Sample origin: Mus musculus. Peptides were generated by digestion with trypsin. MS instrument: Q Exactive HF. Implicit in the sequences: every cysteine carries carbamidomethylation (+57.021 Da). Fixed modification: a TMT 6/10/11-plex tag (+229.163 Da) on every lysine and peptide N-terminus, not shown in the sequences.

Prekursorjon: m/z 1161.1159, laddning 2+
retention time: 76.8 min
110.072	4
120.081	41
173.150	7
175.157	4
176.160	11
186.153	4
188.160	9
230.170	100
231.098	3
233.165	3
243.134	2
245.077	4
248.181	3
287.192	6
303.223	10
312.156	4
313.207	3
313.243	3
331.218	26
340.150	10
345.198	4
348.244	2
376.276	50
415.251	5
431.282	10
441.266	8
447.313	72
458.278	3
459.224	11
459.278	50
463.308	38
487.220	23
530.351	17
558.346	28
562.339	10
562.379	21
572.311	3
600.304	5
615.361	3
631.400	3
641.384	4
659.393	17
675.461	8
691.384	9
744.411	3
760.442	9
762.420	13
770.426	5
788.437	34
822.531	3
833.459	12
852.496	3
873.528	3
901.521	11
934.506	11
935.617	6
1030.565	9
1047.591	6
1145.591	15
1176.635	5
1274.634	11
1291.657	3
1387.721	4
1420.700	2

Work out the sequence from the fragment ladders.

The precursor ion (m/z 1161.1159, charge 2+) has a neutral mass of 2320.217 Da.

y series, reading in from the C-terminus, initial value water plus a proton (19.018):
y1 376.276: +357.258 = K(+229.16)
y2 447.313: +71.037 = A
y3 562.339: +115.026 = D
y4 691.384: +129.045 = E
y5 762.420: +71.036 = A
y6 833.459: +71.039 = A
y7 934.506: +101.047 = T
y8 1047.591: +113.085 = L/I
y9 1176.635: +129.044 = E
y10 1291.657: +115.022 = D
y11 1420.700: +129.043 = E
The whole peptide (MH+) lies 900.52 above the last y ion, matching a gap, not read here

b ions in order from the N-terminus, measured from a proton (1.007):
b1 331.218: +330.211 = T with the terminal +229.16
b2 459.278: +128.060 = Q
b3 558.346: +99.068 = V
b4 659.393: +101.047 = T
b5 788.437: +129.044 = E
b6 901.521: +113.084 = L/I
b7 1030.565: +129.044 = E
b8 1145.591: +115.026 = D
b9 1274.634: +129.043 = E
b10 1387.721: +113.087 = L/I

So the match is TQVTELEDELTAAEDAK, and its mass works out to 2320.205 Da. The mass differences alone cannot distinguish L from I.

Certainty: 0.99
Peak labels: 230.170 tag ion; 231.098 internal-TE; 243.134 internal-EL; 245.077 internal-ED; 303.223 a1; 331.218 b1; 376.276 y1; 431.282 a2; 441.266 b2-H2O; 447.313 y2; 459.278 b2; 530.351 a3; 558.346 b3; 562.339 y3; 631.400 a4; 641.384 b4-H2O; 659.393 b4; 691.384 y4; 744.411 y5-H2O; 760.442 a5; 762.420 y5; 770.426 b5-H2O; 788.437 b5; 833.459 y6; 873.528 a6; 901.521 b6; 934.506 y7; 1030.565 b7; 1047.591 y8; 1145.591 b8; 1176.635 y9; 1274.634 b9; 1291.657 y10; 1387.721 b10; 1420.700 y11